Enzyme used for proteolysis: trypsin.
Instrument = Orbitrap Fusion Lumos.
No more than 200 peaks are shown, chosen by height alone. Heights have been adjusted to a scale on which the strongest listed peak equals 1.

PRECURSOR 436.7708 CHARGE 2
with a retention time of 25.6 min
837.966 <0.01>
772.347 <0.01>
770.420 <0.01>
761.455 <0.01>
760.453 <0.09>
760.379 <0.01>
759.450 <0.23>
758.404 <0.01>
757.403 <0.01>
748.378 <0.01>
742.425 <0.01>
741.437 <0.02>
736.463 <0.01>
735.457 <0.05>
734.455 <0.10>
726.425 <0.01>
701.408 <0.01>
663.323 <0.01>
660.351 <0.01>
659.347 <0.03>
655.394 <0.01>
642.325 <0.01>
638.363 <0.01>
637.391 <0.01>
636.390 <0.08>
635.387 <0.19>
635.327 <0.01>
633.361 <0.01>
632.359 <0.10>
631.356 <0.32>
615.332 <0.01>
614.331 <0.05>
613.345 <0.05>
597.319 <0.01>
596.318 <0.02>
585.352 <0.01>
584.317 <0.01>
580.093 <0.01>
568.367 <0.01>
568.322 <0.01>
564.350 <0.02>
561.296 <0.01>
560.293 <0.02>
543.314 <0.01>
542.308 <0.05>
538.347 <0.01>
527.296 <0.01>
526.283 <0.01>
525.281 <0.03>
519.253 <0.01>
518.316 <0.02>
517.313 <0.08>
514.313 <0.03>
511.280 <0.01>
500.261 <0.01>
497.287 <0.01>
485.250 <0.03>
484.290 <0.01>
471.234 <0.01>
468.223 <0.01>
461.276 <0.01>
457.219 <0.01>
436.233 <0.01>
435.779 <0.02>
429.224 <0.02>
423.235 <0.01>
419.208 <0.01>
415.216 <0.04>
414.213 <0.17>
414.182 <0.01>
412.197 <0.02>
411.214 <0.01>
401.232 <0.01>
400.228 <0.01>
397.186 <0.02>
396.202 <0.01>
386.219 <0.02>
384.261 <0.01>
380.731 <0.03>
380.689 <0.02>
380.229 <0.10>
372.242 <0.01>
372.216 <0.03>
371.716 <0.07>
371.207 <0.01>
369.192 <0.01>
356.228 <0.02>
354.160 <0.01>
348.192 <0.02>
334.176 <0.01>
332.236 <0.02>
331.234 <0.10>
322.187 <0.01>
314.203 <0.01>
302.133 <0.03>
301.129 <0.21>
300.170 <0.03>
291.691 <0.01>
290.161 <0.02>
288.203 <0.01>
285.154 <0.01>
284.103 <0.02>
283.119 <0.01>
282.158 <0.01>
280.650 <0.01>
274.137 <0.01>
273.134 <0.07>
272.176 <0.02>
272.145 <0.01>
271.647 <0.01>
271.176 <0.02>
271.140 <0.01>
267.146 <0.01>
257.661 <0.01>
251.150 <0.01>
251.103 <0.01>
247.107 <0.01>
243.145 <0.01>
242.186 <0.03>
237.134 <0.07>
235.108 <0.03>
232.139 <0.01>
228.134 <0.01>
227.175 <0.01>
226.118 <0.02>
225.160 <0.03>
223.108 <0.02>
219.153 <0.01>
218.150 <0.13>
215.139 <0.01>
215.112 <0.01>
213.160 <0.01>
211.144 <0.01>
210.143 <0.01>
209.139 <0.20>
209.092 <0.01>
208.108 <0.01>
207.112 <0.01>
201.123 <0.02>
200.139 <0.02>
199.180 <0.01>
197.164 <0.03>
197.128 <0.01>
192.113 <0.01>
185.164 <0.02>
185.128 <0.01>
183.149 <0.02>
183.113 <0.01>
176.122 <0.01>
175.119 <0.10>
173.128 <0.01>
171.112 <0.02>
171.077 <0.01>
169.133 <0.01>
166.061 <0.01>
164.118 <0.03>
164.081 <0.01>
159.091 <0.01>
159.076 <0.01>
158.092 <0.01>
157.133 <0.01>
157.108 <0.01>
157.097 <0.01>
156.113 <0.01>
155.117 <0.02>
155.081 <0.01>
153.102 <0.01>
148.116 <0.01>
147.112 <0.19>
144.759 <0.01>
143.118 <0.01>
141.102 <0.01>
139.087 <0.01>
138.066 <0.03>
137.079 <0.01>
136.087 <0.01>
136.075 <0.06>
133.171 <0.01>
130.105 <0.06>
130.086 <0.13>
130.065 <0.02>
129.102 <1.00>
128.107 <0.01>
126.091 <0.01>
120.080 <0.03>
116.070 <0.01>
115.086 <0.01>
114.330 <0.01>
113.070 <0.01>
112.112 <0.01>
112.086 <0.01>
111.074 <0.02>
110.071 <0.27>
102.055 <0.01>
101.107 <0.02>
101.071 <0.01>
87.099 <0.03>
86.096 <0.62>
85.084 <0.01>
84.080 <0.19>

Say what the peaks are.
147.11 [y1]; 218.15 [y2]; 331.23 [y3]; 517.31 [y4]; 631.36 [y5]; 759.45 [y6]; 380.23 [y6++]; 242.19 [b2]; 356.23 [b3]; 542.31 [b4]; 655.39 [b5]; 726.43 [b6]; 129.10 [y1-H2O]; 130.09 [y1-NH3]; 200.14 [y2-H2O]; 201.12 [y2-NH3]; 614.33 [y5-NH3]; 742.43 [y6-NH3]; 371.72 [y6-NH3++]; 225.16 [b2-NH3]; 525.28 [b4-NH3]; 638.36 [b5-NH3]; 514.31 [a4]; 371.21 [int. WLA]; 414.21 [int. NWL]; 429.22 [int. KNW]; 485.25 [int. NWLA]; 84.08 [K-NH3 immonium]; 86.10 [L/I immonium]; 101.11 [K immonium]; 159.09 [W immonium]; 85.08 [K-NH3 immonium M+1]; 87.10 [L/I immonium M+1]; 130.11 [y1-H2O M+1]; 148.12 [y1 M+1]; 219.15 [y2 M+1]; 332.24 [y3 M+1]; 372.22 [y6-NH3++ M+1]; 380.73 [y6++ M+1]; 415.22 [int. NWL M+1]; 518.32 [y4 M+1]; 526.28 [b4-NH3 M+1]; 543.31 [b4 M+1]; 615.33 [y5-NH3 M+1]; 632.36 [y5 M+1]; 633.36 [y5 M+2]; 760.45 [y6 M+1]; 761.46 [y6 M+2]

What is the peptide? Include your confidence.
IKNWLAK (confident, 99%)

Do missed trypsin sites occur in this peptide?
Cleavage was missed after K2, for a total of 1.

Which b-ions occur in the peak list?
b2, b3, b4, b5 and b6.